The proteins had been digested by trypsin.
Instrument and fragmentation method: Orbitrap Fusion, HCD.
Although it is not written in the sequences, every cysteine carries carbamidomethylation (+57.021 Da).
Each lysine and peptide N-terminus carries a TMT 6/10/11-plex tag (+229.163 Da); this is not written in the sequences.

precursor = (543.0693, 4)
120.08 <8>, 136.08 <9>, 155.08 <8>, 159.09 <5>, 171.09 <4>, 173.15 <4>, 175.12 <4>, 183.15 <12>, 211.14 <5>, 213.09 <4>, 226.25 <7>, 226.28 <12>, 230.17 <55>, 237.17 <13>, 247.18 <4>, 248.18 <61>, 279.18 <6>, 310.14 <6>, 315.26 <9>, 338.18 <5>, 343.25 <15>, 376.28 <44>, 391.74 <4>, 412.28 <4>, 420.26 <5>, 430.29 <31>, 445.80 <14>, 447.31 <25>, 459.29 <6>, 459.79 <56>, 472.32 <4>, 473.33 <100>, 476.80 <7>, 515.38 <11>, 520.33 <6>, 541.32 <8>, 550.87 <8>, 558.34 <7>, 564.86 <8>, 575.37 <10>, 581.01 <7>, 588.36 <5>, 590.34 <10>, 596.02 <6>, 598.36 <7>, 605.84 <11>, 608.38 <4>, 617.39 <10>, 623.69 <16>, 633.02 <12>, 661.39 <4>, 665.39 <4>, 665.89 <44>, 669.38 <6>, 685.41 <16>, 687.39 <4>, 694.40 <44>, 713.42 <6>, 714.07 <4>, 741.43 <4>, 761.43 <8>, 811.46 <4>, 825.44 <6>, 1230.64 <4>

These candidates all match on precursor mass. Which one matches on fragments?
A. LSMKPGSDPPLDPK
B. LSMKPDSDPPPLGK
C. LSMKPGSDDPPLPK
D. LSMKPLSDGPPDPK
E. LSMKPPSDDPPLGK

The answer is LSMKPLSDGPPDPK, option D.

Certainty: confident
Ions assigned: y1+ 376.28 | y2+ 473.33 | y2++ 237.17 | y3+ 588.36 | y4+ 685.41 | y5++ 391.74 | b1+ 343.25 | b2+ 430.29 | b4++ 459.79 | b6++ 564.86 | b7++ 608.38 | b8++ 665.89 | b9++ 694.40 | b2-H2O+ 412.28 | a1+ 315.26 | int GP 155.08 | int PL-CO 183.15 | int PL 211.14 | int PD 213.09 | int PPD 310.14 | cleaved tag 230.17